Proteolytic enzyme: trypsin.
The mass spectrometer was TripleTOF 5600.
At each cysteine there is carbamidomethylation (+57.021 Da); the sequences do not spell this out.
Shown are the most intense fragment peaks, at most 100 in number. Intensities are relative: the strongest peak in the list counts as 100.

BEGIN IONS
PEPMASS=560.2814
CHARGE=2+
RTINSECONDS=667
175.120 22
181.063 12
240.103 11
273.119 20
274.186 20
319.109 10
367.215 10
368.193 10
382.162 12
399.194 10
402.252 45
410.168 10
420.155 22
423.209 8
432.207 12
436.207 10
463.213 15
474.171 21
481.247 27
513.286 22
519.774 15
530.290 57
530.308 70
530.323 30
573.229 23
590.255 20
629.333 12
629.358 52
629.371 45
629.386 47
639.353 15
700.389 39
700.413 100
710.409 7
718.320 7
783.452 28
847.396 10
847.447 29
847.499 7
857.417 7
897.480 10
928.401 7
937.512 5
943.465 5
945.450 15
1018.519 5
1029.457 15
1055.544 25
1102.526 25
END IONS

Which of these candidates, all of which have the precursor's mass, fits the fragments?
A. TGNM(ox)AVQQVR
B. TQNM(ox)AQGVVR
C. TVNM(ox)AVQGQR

Option: A; peptide: TGNM(ox)AVQQVR. Per candidate, the matched b and y ions number 14 for A, 5 for B and 3 for C.

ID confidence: 99%
Interpreted peaks: y6 (700.413), y4 (530.308), y3 (402.252), y5 (629.371), y7 (847.447), y7-CH4SO (783.452), y8^2+ (481.247), b6-NH3 (573.229), y4-NH3 (513.286), y1 (175.120), b4 (420.155), b5-NH3 (474.171), b6 (590.255), b3 (273.119), y2 (274.186), b9 (945.450), y8-CH4SO (897.480), internal-GNM(ox) (319.109), b7 (718.320), b9-NH3 (928.401), y9 (1018.519)